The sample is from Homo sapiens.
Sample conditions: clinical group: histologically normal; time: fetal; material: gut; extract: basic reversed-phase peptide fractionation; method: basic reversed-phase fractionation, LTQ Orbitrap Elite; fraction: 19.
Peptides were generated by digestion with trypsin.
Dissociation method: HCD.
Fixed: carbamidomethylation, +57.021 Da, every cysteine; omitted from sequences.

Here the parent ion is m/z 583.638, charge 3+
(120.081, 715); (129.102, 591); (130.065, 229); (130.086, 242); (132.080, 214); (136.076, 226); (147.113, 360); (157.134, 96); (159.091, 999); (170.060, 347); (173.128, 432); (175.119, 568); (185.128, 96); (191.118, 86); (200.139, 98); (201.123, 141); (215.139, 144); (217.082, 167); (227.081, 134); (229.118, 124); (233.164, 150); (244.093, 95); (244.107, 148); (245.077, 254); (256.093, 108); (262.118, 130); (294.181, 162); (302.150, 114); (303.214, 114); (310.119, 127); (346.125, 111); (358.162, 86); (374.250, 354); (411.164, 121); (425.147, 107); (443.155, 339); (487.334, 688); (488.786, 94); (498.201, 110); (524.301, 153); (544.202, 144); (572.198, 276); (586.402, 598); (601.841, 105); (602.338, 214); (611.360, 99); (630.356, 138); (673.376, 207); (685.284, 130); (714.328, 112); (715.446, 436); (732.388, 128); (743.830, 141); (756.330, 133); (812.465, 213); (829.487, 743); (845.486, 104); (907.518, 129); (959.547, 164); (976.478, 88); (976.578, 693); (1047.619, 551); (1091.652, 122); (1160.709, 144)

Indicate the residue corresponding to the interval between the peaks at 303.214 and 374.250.
Difference 71.036, in line with alanine (A) (residue mass 71.037).

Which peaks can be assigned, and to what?
y1 +R (175.12) | y2 +K (303.21) | y3 +A (374.25) | y4 +L (487.33) | y5 +V (586.40) | y6 +E (715.45) | y7 +N (829.49) | y8++ +F (488.79) | y9++ +A (524.30) | b2 +WG (244.11) | y7-NH3 (812.47) | internal TDE (346.13) | internal DEL (358.16) | imm. F (120.08) | imm. W (159.09)

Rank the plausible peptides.
WGTDELAFNEVLAKR (99%)

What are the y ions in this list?
y1, y2, y3, y4, y5, y6, y7, y8 and y9.

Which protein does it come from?
Annexin A13 (ANXA13, P27216), residues 186 to 200.

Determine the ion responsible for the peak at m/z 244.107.
The ion observed at m/z 244.107 is b2. It represents the first 2 residues (WG), charge 1+.

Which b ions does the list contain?
b2.